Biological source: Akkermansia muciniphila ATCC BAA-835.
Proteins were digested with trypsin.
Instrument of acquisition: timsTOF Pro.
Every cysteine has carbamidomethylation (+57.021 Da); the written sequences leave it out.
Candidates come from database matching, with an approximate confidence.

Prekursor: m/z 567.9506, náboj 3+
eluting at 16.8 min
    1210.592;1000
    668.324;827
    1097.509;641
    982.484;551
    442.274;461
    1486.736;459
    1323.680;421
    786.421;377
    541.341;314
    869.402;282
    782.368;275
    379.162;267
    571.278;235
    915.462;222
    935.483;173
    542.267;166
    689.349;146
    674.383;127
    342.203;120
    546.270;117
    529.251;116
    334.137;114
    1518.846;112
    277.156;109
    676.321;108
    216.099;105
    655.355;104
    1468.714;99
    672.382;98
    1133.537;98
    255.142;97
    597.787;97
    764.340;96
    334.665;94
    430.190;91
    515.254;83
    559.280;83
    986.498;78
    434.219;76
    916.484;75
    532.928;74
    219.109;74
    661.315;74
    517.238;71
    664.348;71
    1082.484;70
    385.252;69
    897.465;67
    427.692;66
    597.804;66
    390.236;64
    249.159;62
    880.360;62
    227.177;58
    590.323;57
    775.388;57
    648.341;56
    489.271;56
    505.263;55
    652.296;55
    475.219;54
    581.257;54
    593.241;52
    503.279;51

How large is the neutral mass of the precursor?
Mass (neutral) 1700.830 Da, computed as (m/z − 1.00728) × 3.

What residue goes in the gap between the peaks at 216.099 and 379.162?
The gap is 163.063, which matches tyrosine (Y), residue mass 163.063.

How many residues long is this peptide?
Peptide length = 14 residues.

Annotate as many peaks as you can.
434.22 -> y3+, 571.28 -> y4+, 668.32 -> y5+, 334.67 -> y5++, 782.37 -> y6+, 869.40 -> y7+, 982.48 -> y8+, 1097.51 -> y9+, 1210.59 -> y10+, 1323.68 -> y11+, 1486.74 -> y12+, 216.10 -> b2+, 379.16 -> b3+, 1468.71 -> y12-H2O+, 475.22 -> b4-NH3+, 227.18 -> LL internal, 249.16 -> YL-CO internal, 277.16 -> YL internal, 342.20 -> LLD internal, 390.24 -> YLL internal, 430.19 -> DLSN internal, 505.26 -> YLLD internal

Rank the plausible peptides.
- SQYLLDLSNPHVCR (secure)
Likely co-fragmented peptide: FAENMVGLPR/2 at m/z 567.29, with 385.25 -> y3+, 442.27 -> y4+, 541.34 -> y5+, 593.24 -> b5+, 672.38 -> y6+, 786.42 -> y7+, 915.46 -> y8+, 986.50 -> y9+